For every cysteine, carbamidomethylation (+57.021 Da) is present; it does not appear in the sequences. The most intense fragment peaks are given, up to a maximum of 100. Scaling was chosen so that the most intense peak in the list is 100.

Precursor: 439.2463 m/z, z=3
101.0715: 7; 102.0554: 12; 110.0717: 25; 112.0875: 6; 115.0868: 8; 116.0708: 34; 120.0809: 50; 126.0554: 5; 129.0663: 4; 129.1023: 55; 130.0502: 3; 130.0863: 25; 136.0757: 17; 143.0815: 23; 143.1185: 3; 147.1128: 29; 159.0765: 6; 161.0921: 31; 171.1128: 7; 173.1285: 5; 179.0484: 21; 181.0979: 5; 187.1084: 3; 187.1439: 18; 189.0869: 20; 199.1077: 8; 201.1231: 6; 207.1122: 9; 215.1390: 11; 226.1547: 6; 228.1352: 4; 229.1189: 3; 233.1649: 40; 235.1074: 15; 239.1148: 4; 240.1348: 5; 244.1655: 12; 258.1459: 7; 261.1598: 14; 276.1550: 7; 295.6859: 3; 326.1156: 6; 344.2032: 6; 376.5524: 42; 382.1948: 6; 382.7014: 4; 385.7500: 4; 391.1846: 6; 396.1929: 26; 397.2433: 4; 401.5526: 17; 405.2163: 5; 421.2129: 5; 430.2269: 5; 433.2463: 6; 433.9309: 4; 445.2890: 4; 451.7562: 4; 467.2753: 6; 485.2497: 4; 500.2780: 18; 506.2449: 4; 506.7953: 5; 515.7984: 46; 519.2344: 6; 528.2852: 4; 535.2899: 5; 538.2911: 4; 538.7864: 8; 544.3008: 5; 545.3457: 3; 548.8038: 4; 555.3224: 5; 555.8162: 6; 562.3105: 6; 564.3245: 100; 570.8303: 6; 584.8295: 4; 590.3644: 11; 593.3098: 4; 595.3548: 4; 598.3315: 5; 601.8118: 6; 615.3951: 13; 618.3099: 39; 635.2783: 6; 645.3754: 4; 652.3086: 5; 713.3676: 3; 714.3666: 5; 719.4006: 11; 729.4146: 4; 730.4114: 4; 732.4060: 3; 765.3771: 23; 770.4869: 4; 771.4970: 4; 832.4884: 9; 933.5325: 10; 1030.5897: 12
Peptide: STPPTLETVRSK
Estimated confidence: secure, 99%
Mods: none
Molecular formula: C56H98N16O20
Calculated mass: 1314.7143 Da
Share of listed intensity explained: 40%
Bonds covered: 7 of 11
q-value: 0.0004
Source protein: RING finger protein 214 (RNF214, Q8ND24)
Protein positions: 383-394
Protein's organism: Homo sapiens
Identified fragments:
147.11  y(1)
590.36  y(5)
295.69  y(5)++
719.40  y(6)
832.49  y(7)
933.53  y(8)
467.28  y(8)++
1030.59  y(9)
515.80  y(9)++
344.20  y(9)+++
564.32  y(10)++
376.55  y(10)+++
189.09  b(2)
129.10  y(1)-H2O
130.09  y(1)-NH3
506.80  y(9)-H2O++
555.32  y(10)-H2O++
555.82  y(10)-NH3++
161.09  a(2)
258.15  a(3)
433.25  precursor-H2O+++
538.29  int PPTLE
102.06  imm. E
112.09  imm. R-NH3

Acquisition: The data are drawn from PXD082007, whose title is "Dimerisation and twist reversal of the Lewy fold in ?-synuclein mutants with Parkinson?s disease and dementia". The biological source of the sample is Homo sapiens. Sample details: material: brain; extract: sarkosyl-insoluble fraction; method: label-free LC-MS/MS, Q Exactive Plus. The protein sample was treated with trypsin for digestion. Which fragmentation method? HCD.